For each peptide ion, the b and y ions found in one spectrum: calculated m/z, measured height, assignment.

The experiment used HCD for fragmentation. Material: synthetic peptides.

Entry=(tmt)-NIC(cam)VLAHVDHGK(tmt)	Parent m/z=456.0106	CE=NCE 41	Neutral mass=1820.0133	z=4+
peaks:
	285.682:17 y3^2
	307.842:4 y6^3
	343.195:10 y4^2
	344.213:100 b1
	376.276:24 y1
	392.729:8 y5^2
	433.297:69 y2
	457.297:71 b2
	461.259:17 y6^2
	496.777:11 y7^2
	519.292:1 b7^2
	553.319:7 y8^2
	570.356:42 y3
	602.854:4 y9^2
	617.328:54 b3
	685.383:42 y4
	716.396:14 b4
	784.451:19 y5
	829.480:4 b5
	900.517:2 b6

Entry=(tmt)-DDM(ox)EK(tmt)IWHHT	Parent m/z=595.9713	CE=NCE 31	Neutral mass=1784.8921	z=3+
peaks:
	257.124:68 y2
	345.197:5 b1
	394.183:14 y3
	460.224:16 b2
	525.806:3 y6^2
	547.284:46 b5^2
	603.826:30 b6^2
	663.845:5 y8^2
	696.865:54 b7^2
	765.395:100 b8^2

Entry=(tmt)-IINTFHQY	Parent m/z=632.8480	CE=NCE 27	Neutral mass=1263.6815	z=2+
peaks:
	310.140:14 y2
	343.254:4 b1
	447.199:19 y3
	478.282:47 b6^2
	542.311:100 b7^2
	570.381:4 b3
	594.267:2 y4
	671.429:17 b4
	809.358:1 y6
	818.497:65 b5
	922.442:3 y7
	955.556:46 b6

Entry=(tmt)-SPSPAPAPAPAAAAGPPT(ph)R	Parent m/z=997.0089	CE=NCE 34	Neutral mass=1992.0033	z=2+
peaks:
	175.119:25 y1
	317.202:100 b1
	501.287:62 b3
	550.238:5 y4
	669.377:59 b5
	766.430:7 b6
	837.467:33 b7
	1005.557:20 b9
	1156.551:6 y12
	1173.646:4 b11
	1244.684:16 b12
	1315.721:5 b13
	1386.758:10 b14
	1443.779:16 b15

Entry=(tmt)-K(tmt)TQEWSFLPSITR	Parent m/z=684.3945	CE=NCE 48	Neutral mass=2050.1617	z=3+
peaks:
	175.119:100 y1
	276.167:13 y2
	294.218:18 b1^2
	344.742:15 b2^2
	389.251:9 y3
	408.771:37 b3^2
	473.292:78 b4^2
	476.283:15 y4
	566.332:29 b5^2
	573.336:52 y5
	587.428:21 b1
	609.848:49 b6^2
	683.382:8 b7^2
	686.420:13 y6
	688.476:4 b2
	788.450:7 b9^2
	816.534:6 b3
	833.488:11 y7
	920.520:14 y8
	945.577:11 b4
	1106.599:11 y9

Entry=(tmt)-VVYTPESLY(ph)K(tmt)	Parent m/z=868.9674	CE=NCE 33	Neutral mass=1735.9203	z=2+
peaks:
	329.239:100 b1
	376.276:25 y1
	428.307:86 b2
	523.262:9 y6^2
	573.786:3 y7^2
	591.370:60 b3
	619.305:16 y2
	692.418:78 b4
	732.389:8 y3
	819.422:24 y4
	918.513:11 b6
	948.464:4 y5
	1005.545:4 b7
	1045.517:64 y6
	1118.630:3 b8
	1146.565:18 y7
	1309.628:20 y8
	1361.659:3 b9
	1408.696:18 y9

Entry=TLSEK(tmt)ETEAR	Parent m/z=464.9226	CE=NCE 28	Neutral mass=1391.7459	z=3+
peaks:
	175.119:5 y1
	215.139:8 b2
	246.156:9 y2
	375.199:2 y3
	459.261:2 b6^2
	476.246:5 y4
	481.777:9 y6^2
	546.298:8 y7^2
	589.814:100 y8^2
	605.289:5 y5
	646.356:4 y9^2

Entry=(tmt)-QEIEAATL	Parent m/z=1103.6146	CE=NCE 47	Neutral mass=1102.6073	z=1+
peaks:
	233.150:1 y2
	358.229:100 b1
	487.271:94 b2
	600.355:16 b3
	729.398:11 b4
	800.435:1 b5

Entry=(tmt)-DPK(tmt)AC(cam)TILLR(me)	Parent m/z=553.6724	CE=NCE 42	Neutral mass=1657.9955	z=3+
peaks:
	189.135:72 y1
	302.219:4 y2
	345.197:94 b1
	400.258:10 b3^2
	415.303:5 y3
	435.776:12 b4^2
	442.250:3 b2
	515.791:14 b5^2
	528.387:5 y4
	566.315:46 b6^2
	622.857:32 b7^2
	629.434:6 y5
	657.910:100 y9^2
	679.399:16 b8^2
	735.941:4 b9^2
	789.465:6 y6
	860.502:11 y7

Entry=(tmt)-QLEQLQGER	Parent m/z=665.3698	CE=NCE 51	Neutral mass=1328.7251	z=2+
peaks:
	175.119:63 y1
	304.162:4 y2
	358.229:100 b1
	361.183:9 y3
	471.313:48 b2
	489.242:6 y4
	600.355:55 b3
	602.326:4 y5
	728.414:18 b4
	730.384:4 y6
	859.427:2 y7
	972.511:1 y8

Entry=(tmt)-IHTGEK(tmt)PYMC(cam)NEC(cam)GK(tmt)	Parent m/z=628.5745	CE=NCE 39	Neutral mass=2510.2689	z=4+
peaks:
	217.152:2 y2^2
	240.660:8 b2^2
	291.184:7 b3^2
	297.168:5 y3^2
	319.695:7 b4^2
	343.254:26 b1
	375.566:39 b6^3
	376.276:33 y1
	384.216:20 b5^2
	407.917:19 b7^3
	433.297:100 y2
	462.271:23 b8^3
	480.313:21 b2
	505.951:4 b9^3
	559.295:2 b10^3
	562.845:81 b6^2
	581.361:3 b3
	593.328:60 y3
	597.309:2 b11^3
	611.371:3 b7^2
	638.382:2 b4
	640.323:3 b12^3
	692.903:26 b8^2
	722.370:9 y4
	758.423:14 b9^2
	767.425:12 b5
	836.413:6 y5
	838.439:3 b10^2
	895.460:6 b11^2
	996.444:2 y6

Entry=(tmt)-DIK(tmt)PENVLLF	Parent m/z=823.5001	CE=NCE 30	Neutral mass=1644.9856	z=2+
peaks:
	279.170:2 y2
	345.197:4 b1
	458.281:1 b2
	521.321:6 b5^2
	578.342:20 b6^2
	627.877:56 b7^2
	684.419:100 b8^2
	740.961:68 b9^2
	815.539:6 b3
	831.461:1 y7
	1254.746:1 b7
	1301.803:1 y9
	1367.830:1 b8

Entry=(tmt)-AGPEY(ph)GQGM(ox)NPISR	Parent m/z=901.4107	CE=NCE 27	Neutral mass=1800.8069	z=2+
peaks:
	175.119:41 y1
	262.151:31 y2
	301.207:100 b1
	358.229:70 b2
	472.288:62 y4
	584.324:36 b4
	586.331:28 y5
	722.800:6 y12^2
	733.366:9 y6
	751.311:9 y13^2
	790.388:18 y7
	827.354:23 b5
	975.468:14 y9
	1012.434:22 b7
	1069.455:8 b8
	1216.491:15 b9
	1218.497:16 y10
	1330.534:34 b10
	1444.593:21 y12
	1501.614:31 y13
	1540.670:9 b12

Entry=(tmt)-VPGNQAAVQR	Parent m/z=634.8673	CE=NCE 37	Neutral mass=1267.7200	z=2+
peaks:
	175.119:27 y1
	303.178:3 y2
	329.239:47 b1
	470.752:5 y9^2
	473.283:3 y4
	544.320:5 y5
	843.443:6 y8
	867.489:8 b7
	940.496:100 y9
	1094.616:4 b9